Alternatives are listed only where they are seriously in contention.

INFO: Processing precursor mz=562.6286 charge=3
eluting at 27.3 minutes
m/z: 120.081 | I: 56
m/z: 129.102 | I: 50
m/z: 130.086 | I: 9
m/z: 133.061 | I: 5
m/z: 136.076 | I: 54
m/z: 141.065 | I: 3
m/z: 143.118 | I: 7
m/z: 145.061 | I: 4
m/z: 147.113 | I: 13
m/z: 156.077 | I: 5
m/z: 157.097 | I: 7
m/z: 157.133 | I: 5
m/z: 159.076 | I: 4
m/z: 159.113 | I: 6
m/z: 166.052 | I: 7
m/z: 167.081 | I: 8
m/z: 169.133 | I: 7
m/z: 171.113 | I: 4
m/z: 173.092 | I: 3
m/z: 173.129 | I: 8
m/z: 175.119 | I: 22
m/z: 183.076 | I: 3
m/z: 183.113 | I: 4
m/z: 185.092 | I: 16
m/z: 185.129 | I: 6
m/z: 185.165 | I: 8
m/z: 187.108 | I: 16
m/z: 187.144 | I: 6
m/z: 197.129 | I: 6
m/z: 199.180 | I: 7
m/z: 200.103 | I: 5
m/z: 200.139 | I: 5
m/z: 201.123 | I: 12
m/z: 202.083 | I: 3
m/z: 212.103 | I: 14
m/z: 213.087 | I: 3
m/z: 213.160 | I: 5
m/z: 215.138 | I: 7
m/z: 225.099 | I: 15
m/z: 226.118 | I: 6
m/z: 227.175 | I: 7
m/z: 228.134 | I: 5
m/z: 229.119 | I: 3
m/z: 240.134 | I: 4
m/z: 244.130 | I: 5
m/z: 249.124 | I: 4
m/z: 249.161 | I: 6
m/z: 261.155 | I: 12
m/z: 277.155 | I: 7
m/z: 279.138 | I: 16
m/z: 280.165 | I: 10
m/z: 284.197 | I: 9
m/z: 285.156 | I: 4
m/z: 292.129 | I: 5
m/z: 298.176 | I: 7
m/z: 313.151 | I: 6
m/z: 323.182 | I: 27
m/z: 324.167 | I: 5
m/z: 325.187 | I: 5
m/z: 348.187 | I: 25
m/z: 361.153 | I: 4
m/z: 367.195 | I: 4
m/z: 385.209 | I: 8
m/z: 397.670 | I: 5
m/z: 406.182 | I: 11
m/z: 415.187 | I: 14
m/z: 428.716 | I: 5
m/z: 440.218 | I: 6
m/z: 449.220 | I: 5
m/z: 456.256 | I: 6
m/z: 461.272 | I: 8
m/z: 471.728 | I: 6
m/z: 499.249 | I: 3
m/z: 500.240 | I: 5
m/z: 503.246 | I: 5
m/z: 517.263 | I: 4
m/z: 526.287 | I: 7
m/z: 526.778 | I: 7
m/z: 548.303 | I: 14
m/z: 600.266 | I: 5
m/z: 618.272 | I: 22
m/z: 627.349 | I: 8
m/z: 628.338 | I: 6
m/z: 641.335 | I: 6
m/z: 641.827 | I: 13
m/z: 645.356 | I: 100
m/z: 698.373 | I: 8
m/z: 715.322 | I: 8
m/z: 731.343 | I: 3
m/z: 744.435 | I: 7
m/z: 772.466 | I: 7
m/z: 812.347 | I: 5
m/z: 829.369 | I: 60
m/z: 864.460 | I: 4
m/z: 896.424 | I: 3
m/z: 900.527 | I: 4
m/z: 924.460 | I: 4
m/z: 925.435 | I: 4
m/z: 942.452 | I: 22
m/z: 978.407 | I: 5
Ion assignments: {"y1": 147.113, "y2": 261.155, "y3": 348.187, "y4": 461.272, "y5": 548.303, "y6": 645.356, "y6++": 323.182, "b2": 145.061, "b5": 503.246, "b6": 618.272, "b7": 715.322, "b8": 829.369, "b8++": 415.187, "b9": 942.452, "b9++": 471.728, "y1-H2O": 129.102, "y1-NH3": 130.086, "y2-NH3": 244.130, "y6-H2O": 627.349, "b6-H2O": 600.266, "b8-NH3": 812.347, "b8-H2O++": 406.182, "int(PSI-H2O)": 280.165, "int(PSI)": 298.176, "int(PNL)": 325.187, "int(PSIS)": 385.209, "int(PSISN)": 499.249}
Suggested sequence: SGTKEDPNLVPSISNK
Probability: 0.99
Mods: none
Chemical formula: C71H120N20O27
Mass error: +0.5 ppm
Cleavages seen: 12 of 15
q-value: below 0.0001
Cleavage: one end was not made by the enzyme

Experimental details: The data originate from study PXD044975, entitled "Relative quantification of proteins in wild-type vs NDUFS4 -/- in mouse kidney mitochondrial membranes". The sample analysed here came from Mus musculus. Conditions of this sample: material: kidney mitochondrial membranes; genotype: wild type; health: healthy; time: age 4-5 weeks. Proteins were subjected to digestion with trypsin. Fragmentation was carried out by HCD, with Q Exactive HF as the instrument.